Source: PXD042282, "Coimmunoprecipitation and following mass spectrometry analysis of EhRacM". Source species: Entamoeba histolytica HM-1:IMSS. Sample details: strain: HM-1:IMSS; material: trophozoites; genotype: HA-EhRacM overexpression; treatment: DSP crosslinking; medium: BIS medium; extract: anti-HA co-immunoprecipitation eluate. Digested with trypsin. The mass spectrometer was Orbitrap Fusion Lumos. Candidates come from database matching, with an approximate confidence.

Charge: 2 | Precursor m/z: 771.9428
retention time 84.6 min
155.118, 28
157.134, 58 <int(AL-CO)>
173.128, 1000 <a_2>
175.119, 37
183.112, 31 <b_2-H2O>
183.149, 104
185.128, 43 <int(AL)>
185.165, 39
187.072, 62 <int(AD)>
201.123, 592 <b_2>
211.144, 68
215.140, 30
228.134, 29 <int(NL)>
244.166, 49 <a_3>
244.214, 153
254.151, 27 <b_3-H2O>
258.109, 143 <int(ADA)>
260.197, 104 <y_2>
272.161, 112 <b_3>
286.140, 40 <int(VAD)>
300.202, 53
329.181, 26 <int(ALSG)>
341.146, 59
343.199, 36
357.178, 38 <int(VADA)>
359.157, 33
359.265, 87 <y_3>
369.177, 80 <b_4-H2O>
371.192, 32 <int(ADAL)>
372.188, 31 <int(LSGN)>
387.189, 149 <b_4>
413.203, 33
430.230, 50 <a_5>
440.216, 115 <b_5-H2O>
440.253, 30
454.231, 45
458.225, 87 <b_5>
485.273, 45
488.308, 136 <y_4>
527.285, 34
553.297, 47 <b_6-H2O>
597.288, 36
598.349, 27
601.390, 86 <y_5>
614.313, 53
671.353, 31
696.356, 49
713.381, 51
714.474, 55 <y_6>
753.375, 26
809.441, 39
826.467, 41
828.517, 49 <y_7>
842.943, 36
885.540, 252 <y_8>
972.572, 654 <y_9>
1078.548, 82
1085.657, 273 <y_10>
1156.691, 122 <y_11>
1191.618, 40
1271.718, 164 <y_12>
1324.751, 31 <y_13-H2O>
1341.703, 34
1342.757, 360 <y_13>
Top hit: TVADALSGNLLEVLK (secure, 99%)
Molecular formula: C68H119N17O23
Monoisotopic mass: 1541.8665 Da
Precursor mass error: +3.0 ppm
Matched intensity: 79%
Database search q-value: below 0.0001
Protein match: Uncharacterized protein (EHI_055690, C4M7B1)
Precursor neutral mass: 1541.871 Da
Stretches of unproven order: T1-V2, L14-K15